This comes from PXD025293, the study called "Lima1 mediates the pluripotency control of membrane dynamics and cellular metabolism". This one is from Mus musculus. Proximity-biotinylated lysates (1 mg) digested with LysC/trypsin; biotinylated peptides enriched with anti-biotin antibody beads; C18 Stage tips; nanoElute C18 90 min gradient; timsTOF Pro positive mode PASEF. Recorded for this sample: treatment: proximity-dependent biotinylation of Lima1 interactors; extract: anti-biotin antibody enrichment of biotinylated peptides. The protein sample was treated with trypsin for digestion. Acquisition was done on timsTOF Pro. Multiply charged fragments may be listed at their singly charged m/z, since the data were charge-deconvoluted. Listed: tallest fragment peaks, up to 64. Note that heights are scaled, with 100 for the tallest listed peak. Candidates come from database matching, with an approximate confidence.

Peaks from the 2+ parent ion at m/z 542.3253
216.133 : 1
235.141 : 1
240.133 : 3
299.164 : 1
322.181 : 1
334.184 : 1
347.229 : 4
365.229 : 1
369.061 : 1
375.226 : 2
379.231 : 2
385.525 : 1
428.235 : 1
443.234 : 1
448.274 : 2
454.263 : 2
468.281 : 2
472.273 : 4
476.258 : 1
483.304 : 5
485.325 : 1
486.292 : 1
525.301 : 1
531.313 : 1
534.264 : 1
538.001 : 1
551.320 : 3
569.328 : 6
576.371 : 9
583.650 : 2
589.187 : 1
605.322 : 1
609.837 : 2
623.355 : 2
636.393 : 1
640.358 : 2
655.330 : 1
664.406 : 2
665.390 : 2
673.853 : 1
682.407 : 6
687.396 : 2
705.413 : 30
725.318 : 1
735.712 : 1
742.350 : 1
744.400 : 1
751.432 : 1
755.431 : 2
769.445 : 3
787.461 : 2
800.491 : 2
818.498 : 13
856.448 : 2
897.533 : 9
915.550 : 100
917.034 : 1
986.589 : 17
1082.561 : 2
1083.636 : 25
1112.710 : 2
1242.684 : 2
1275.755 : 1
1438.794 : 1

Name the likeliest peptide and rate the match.
PAPIEKTISK (99%)

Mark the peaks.
y3+	347.229
y4+	448.274
y5+	576.371
y6+	705.413
y7+	818.498
y8+	915.550
y9+	986.589
b4+	379.231
y2-H2O+	216.133
y6-H2O+	687.396
y7-H2O+	800.491
y8-H2O+	897.533
p+	1083.636
int. PIEK	468.281
int. IEKT	472.273
int. PIEKT	569.328

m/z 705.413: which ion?
mz=705.413; ion=y6+; description=the last 6 residues (EKTISK), charge 1+

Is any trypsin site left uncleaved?
1, on the C-terminal side of K6.

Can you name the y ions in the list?
y3, y4, y5, y6, y7, y8 and y9.